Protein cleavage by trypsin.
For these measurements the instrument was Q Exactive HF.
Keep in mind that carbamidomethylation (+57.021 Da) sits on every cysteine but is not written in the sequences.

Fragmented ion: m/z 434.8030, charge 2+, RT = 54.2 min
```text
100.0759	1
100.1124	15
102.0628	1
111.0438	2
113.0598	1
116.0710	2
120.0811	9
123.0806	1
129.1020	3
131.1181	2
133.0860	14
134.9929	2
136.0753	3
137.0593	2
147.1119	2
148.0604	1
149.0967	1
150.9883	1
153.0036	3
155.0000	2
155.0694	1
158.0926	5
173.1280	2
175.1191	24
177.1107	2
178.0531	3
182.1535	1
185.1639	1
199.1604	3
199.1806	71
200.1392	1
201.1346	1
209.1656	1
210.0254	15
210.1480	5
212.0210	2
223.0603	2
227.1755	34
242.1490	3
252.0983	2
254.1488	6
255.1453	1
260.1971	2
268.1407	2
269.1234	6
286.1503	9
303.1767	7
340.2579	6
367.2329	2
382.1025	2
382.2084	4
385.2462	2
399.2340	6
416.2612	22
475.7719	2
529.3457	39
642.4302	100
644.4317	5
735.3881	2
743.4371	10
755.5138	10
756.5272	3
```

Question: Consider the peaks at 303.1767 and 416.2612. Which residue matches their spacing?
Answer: The peaks are 113.0845 apart, matching leucine or isoleucine (L/I) with residue mass 113.0841.

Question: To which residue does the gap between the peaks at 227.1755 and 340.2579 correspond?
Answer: With a residue mass of 113.0841, leucine or isoleucine (L/I) matches the gap of 113.0824.

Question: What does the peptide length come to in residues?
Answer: 8 amino acid residues.

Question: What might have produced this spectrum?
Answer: LLLLLGAR (prob. 90%); alternatively LLIILGAR (prob. 5%)
Leucine and isoleucine cannot be told apart here.

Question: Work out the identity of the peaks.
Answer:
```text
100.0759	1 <unassigned>
100.1124	15 <unassigned>
102.0628	1 <unassigned>
111.0438	2 <unassigned>
113.0598	1 <unassigned>
116.0710	2 <unassigned>
120.0811	9 <unassigned>
123.0806	1 <unassigned>
129.1020	3 <unassigned>
131.1181	2 <unassigned>
133.0860	14 <unassigned>
134.9929	2 <unassigned>
136.0753	3 <unassigned>
137.0593	2 <unassigned>
147.1119	2 <unassigned>
148.0604	1 <unassigned>
149.0967	1 <unassigned>
150.9883	1 <unassigned>
153.0036	3 <unassigned>
155.0000	2 <unassigned>
155.0694	1 <unassigned>
158.0926	5 <y1-NH3>
173.1280	2 <unassigned>
175.1191	24 <y1>
177.1107	2 <unassigned>
178.0531	3 <unassigned>
182.1535	1 <unassigned>
185.1639	1 <unassigned>
199.1604	3 <unassigned>
199.1806	71 <a2>
200.1392	1 <unassigned>
201.1346	1 <unassigned>
209.1656	1 <b2-H2O>
210.0254	15 <unassigned>
210.1480	5 <unassigned>
212.0210	2 <unassigned>
223.0603	2 <unassigned>
227.1755	34 <b2>
242.1490	3 <internal-LGA>
252.0983	2 <unassigned>
254.1488	6 <unassigned>
255.1453	1 <unassigned>
260.1971	2 <unassigned>
268.1407	2 <unassigned>
269.1234	6 <unassigned>
286.1503	9 <y3-NH3>
303.1767	7 <y3>
340.2579	6 <b3>
367.2329	2 <unassigned>
382.1025	2 <unassigned>
382.2084	4 <unassigned>
385.2462	2 <unassigned>
399.2340	6 <y4-NH3>
416.2612	22 <y4>
475.7719	2 <unassigned>
529.3457	39 <y5>
642.4302	100 <y6>
644.4317	5 <unassigned>
735.3881	2 <unassigned>
743.4371	10 <unassigned>
755.5138	10 <y7>
756.5272	3 <unassigned>
```

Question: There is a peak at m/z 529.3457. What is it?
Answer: m/z 529.3457 represents y5, namely the last 5 residues (LLGAR), charge 1+.

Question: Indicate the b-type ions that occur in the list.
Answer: b2 and b3.

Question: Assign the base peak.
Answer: What appears at m/z 642.4302 is y6, namely the last 6 residues (LLLGAR), charge 1+.

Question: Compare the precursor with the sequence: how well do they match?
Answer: The m/z calculates to 434.8026, so the error is +1.0 ppm.